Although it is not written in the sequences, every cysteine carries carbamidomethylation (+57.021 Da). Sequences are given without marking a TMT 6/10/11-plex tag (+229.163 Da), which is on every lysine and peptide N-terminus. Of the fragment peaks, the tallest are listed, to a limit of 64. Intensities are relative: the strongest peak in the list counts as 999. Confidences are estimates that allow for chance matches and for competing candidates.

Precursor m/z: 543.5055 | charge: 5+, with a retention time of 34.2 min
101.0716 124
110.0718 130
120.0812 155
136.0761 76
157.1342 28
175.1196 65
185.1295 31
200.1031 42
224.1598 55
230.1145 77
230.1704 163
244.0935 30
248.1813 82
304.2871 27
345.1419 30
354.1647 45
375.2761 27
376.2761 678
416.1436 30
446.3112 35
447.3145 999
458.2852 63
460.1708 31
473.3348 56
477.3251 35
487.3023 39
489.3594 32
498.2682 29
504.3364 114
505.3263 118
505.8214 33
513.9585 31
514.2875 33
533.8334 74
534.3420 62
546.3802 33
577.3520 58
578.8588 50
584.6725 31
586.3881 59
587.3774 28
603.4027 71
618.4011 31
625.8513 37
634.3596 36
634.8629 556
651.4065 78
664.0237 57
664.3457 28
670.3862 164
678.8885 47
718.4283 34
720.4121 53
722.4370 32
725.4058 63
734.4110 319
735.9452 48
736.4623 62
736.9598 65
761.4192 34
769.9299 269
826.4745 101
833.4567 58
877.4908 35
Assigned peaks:
447.31 → y2
376.28 → y1
634.86 → b10++
734.41 → b12++
769.93 → b13++
670.39 → b11++
230.17 → cleaved tag
101.07 → Imm-Q
505.33 → b7++
826.47 → b14++
230.11 → internal TQ
533.83 → b8++
603.40 → y4
725.41 → b12-H2O++
577.35 → b9++
833.46 → y6
224.16 → y2++
200.10 → internal AQ
625.85 → b10-H2O++
761.42 → b13-NH3++
718.43 → y5
546.38 → y3
185.13 → internal AL
460.17 → internal TQDD
244.09 → internal QD
416.14 → internal QDDG
345.14 → internal TQD
157.13 → internal AL-CO
Top candidate: RVPVVTQGSDAQALTQDDGVAK
Estimated confidence: 99%
Other candidates: none found
Modifications: only the fixed ones
Calculated monoisotopic mass: 2712.4812 Da
Error: +3.6 ppm
Intensity explained: 69%
Cleavages seen: 14 of 21
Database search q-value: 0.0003
From protein: Complement C3 (C3, P01026)
Measured neutral mass: 2712.491 Da
Order taken from the database: R1-Q7, T15-Q16

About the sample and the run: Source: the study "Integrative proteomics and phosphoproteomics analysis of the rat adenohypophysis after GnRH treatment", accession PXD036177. Species sampled: Rattus norvegicus. Conditions of this sample: material: adenohypophysis; multiplexed conditions: negative control and GnRH (gonadorelin) treated. Digested with trypsin. Mass spectrometer Q Exactive HF, fragmentation HCD.